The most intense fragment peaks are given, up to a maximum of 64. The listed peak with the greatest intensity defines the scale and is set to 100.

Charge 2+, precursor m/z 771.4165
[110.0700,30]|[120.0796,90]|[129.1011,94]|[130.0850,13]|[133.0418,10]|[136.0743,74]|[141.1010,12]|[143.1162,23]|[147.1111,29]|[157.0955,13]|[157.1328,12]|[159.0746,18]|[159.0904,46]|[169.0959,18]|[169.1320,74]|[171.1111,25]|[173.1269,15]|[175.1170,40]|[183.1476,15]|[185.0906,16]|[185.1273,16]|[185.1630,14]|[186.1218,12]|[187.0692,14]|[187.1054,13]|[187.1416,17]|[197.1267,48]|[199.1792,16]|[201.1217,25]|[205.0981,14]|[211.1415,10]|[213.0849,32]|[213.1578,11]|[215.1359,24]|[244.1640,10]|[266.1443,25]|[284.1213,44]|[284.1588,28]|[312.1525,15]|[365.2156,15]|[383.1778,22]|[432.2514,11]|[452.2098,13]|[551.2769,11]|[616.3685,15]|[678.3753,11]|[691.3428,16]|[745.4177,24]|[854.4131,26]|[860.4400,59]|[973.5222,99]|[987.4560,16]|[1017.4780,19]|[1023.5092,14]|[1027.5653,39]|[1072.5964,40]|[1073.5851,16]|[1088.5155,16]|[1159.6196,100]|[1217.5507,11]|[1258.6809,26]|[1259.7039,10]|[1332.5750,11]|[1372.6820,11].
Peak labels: y1 (175.1170) | y4 (432.2514) | y6 (616.3685) | y7 (745.4177) | y8 (860.4400) | y9 (973.5222) | y10 (1072.5964) | y11 (1159.6196) | y12 (1258.6809) | y13^2 (678.3753) | b2 (187.0692) | b3 (284.1213) | b5-H2O (452.2098) | b6-H2O (551.2769) | a2 (159.0746) | int PVS (284.1588)
Proposed peptide: DAPVSVIDEALASVR
P(correct): 99%
Modifications: none | Calculated monoisotopic mass: 1540.8097 Da | Precursor mass error: +5.7 ppm | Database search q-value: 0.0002

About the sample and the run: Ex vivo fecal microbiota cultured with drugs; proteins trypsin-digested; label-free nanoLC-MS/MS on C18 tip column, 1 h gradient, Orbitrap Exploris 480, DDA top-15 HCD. Sample conditions: organism: human gut metagenome; material: feces (ex vivo cultured gut microbiota). The digestion used trypsin. Recorded with HCD fragmentation (instrument: Orbitrap Exploris 480).